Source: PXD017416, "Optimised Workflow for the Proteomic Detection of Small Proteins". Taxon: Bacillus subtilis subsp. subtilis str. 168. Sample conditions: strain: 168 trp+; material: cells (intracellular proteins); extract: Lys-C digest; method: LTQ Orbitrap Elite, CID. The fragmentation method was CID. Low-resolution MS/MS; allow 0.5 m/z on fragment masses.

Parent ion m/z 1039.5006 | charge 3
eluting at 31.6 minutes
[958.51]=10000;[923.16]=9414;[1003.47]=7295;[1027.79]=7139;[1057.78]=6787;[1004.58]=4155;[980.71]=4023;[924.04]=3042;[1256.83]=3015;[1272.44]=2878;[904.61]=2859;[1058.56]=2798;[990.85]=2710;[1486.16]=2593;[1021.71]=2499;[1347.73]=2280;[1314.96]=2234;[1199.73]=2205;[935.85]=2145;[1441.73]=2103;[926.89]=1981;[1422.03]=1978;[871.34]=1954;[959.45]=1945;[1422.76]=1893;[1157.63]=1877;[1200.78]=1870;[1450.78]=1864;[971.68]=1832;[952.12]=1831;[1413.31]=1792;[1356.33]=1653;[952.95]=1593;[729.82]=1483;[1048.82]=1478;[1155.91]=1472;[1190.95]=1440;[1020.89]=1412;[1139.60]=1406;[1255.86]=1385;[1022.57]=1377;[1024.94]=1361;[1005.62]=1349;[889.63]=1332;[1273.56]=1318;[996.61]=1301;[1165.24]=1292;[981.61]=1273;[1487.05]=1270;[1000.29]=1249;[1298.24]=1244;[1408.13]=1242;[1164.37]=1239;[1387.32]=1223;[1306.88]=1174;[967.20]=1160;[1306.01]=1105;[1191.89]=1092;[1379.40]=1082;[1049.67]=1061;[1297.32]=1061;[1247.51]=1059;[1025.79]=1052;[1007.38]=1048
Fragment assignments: 958.51 (y26+++), 923.16 (y17++), 1003.47 (y10), 1057.78 (b18++), 1004.58 (y10 isotope), 980.71 (y18++), 1272.44 (b11), 1199.73 (y22++), 1157.63 (b10), 729.82 (y14++), 889.63 (y9), 1273.56 (b11 isotope), 1165.24 (b20++), 1000.29 (b17++), 1164.37 (y21++), 1387.32 (y25++)
Interpretation: EDVYVLAHDDDRTERLADNTNANTIGAK (confident)
Chemical formula: C129H206N40O50
Theoretical neutral mass: 3115.4806 Da
Error: -0.2 ppm
Matched intensity: 40%
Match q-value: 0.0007
Order not fixed by the main ion series: E1-D2, Y4-L6, H8-D10, R12-E14, R15-A17, N21-K28